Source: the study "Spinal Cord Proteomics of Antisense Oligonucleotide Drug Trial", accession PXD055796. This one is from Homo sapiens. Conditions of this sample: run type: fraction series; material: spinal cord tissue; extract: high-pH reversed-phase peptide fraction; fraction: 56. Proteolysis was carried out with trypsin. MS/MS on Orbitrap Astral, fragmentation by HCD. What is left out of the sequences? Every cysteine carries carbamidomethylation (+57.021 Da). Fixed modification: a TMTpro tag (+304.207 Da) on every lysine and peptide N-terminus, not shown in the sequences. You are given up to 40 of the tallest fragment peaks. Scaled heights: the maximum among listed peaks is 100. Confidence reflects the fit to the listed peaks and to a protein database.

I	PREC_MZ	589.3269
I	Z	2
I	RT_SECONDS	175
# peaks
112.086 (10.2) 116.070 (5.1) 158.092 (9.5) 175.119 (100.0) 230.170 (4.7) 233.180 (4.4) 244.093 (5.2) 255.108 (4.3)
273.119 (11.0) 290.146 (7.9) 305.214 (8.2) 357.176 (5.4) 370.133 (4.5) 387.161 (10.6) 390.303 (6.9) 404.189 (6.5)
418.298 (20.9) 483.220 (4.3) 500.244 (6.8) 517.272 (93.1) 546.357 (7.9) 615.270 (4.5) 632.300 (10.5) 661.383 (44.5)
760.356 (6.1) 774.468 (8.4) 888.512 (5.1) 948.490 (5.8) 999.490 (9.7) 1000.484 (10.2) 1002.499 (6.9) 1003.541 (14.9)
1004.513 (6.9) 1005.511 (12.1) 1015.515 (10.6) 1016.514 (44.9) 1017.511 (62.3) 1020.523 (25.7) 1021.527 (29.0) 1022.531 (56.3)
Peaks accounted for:
| m/z | ion |
|---|---|
| 175.119 | y1 +R |
| 290.146 | y2 +D |
| 404.189 | y3 +N |
| 517.272 | y4 +L |
| 632.300 | y5 +D |
| 760.356 | y6 +Q |
| 418.298 | b1 +L |
| 546.357 | b2 +Q |
| 661.383 | b3 +D |
| 774.468 | b4 +L |
| 888.512 | b5 +N |
| 1003.541 | b6 +D |
| 158.092 | y1-NH3 |
| 273.119 | y2-NH3 |
| 387.161 | y3-NH3 |
| 500.244 | y4-NH3 |
| 615.270 | y5-NH3 |
| 390.303 | a1 |
| 244.093 | int QD |
| 357.176 | int QDL |
| 112.086 | imm(R-NH3) |
| 305.214 | tag ion |
Proposed peptides: {"LQDLNDR": "near certain"}
Chemical formula: C43[13C]7H85N13[15N]2O17; Theoretical neutral mass: 1176.6423 Da; Mass error: -2.6 ppm; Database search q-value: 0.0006; Neutral mass: 1176.639 Da